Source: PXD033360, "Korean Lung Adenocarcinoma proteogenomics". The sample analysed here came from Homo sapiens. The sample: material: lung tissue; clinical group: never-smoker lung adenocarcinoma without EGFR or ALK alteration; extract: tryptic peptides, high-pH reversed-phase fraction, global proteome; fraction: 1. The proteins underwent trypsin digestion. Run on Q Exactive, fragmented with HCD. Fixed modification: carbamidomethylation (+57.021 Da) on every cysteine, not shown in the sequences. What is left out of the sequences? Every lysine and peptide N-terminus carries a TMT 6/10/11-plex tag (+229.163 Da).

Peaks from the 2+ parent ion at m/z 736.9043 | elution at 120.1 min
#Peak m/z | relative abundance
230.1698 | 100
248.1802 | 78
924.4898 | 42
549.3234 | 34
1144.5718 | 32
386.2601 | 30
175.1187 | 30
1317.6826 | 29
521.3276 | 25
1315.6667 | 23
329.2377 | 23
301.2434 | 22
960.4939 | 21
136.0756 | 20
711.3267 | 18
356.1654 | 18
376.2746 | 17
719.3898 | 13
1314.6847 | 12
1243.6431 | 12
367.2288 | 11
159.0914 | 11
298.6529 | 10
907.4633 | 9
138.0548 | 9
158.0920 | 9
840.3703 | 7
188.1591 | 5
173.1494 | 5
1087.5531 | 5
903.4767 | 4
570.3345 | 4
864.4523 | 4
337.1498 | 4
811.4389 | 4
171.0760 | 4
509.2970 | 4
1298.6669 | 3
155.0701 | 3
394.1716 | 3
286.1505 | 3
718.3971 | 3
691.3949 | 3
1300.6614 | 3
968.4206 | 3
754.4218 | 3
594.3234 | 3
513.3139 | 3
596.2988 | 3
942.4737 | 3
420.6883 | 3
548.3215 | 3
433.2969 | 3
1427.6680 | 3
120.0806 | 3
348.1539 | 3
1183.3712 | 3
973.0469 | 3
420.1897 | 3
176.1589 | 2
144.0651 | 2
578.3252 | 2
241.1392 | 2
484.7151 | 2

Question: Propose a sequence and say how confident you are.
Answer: VGYP(+15.99)GPSGPLGAR 0.90

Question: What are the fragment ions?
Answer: Imm-Y (136.0756), y1-NH3 (158.0920), int(P(+15.99)G) (171.0760), y1 (175.1187), cleaved tag (230.1698), y3-NH3 (286.1505), a1 (301.2434), b1 (329.2377), b2 (386.2601), y5 (513.3139), a3 (521.3276), b3 (549.3234), y6 (570.3345), a5 (691.3949), b5 (719.3898), y8 (754.4218), y9 (811.4389), b7 (903.4767), y10-NH3 (907.4633), y10 (924.4898), b8 (960.4939), y11 (1087.5531), y12 (1144.5718)

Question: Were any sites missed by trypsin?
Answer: The peptide contains none.

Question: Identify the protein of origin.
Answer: Complement C1q subcomponent subunit A (C1QA, P02745), residues 82 to 94.

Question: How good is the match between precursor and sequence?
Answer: Expected m/z 736.9066; deviation -3.1 ppm.

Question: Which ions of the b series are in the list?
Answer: b1, b2, b3, b5, b7 and b8.